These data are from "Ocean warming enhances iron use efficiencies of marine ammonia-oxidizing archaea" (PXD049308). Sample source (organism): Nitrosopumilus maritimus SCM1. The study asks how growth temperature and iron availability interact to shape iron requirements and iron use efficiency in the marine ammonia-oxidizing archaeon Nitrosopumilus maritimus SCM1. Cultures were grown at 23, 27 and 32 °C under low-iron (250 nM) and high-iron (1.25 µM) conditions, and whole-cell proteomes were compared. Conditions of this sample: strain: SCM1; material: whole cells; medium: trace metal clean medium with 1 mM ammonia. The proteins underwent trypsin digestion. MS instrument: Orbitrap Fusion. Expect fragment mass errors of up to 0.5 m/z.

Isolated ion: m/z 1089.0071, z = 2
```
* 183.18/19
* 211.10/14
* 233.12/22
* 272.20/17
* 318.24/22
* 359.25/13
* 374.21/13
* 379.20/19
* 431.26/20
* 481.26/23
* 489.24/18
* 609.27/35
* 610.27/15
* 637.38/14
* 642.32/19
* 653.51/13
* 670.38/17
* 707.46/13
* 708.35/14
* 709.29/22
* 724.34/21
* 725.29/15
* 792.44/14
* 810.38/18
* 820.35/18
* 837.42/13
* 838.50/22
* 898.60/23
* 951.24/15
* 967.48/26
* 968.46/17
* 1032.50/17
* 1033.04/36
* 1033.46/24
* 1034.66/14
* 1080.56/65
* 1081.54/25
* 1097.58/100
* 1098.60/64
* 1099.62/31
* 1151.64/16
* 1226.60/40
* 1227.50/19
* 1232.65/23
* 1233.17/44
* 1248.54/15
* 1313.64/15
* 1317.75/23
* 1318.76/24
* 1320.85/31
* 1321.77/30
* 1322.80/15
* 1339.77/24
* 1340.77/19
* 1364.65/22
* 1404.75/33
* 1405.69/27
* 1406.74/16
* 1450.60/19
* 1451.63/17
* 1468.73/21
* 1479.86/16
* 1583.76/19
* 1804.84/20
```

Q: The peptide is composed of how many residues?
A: The peptide is 18 residues long.

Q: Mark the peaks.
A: {"183.18": "a2", "211.10": "b2", "374.21": "b3", "379.20": "y3", "431.26": "b4", "609.27": "y5", "610.27": "y5+i", "670.38": "y11²⁺", "709.29": "b6", "724.34": "y6", "792.44": "y13²⁺", "810.38": "a7", "820.35": "b7-H2O", "837.42": "y7", "838.50": "b7", "1032.50": "y17²⁺", "1097.58": "y9", "1098.60": "y9+i", "1226.60": "y10", "1227.50": "y10+i", "1339.77": "y11", "1340.77": "y11+i", "1468.73": "y12", "1583.76": "y13"}

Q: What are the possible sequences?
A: LPYGYDELEPYIDTETMK
Assignment confidence: very high, 99%

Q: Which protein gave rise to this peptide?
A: Superoxide dismutase (Nmar_0729, A9A4D6), residues 9 to 26.